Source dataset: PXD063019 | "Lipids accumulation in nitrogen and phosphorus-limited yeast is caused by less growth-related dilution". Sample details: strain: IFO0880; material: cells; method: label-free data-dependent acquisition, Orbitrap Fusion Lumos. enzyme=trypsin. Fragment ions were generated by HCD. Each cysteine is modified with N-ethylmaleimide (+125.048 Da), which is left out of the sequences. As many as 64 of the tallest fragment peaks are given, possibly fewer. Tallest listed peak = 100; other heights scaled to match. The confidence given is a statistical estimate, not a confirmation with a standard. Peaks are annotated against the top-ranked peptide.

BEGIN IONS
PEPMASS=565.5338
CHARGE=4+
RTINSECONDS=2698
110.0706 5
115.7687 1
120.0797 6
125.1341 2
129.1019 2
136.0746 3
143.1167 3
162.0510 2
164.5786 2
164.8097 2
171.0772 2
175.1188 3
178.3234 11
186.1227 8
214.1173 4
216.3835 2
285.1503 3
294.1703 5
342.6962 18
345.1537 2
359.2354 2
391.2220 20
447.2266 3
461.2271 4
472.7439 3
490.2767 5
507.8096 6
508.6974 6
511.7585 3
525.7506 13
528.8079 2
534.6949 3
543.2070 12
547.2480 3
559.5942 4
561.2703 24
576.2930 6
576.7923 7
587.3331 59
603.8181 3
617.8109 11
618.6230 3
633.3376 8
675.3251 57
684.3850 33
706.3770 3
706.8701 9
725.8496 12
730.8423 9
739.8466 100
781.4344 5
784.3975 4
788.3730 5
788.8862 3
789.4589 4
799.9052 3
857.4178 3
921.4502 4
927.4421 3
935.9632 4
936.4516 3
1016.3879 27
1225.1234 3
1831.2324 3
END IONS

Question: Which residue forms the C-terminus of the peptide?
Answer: It is arginine (R).

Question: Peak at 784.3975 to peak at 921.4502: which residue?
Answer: The spacing comes out at 137.0527. That corresponds to histidine (H), residue mass 137.0589.

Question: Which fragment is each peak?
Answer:
110.07	immonium H
175.12	y(1)
294.17	y(5)(2+)
342.70	y(6)(2+)
391.22	y(7)(2+)
447.23	y(8)-NH3(2+)
461.23	b(7)(2+)
490.28	y(4)
525.75	b(8)(2+)
561.27	b(9)(2+)
587.33	y(5)
617.81	b(10)(2+)
675.33	b(11)(2+)
684.39	y(6)
730.84	b(12)-H2O(2+)
739.85	b(12)(2+)
781.43	y(7)
784.40	b(6)
788.37	b(13)(2+)
921.45	b(7)

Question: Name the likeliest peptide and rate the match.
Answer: LREQQEHEALDEPPPAMLR
Match confidence: 0.99

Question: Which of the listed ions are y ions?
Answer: y1, y4, y5, y6 and y7.

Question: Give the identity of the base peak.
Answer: The ion observed at m/z 739.8466 is b(12)(2+). It represents the first 12 residues (LREQQEHEALDE), charge 2+.

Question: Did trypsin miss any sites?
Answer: 1, namely after R2.

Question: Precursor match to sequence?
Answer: Error in ppm: -2.3 (calculated m/z 565.5351).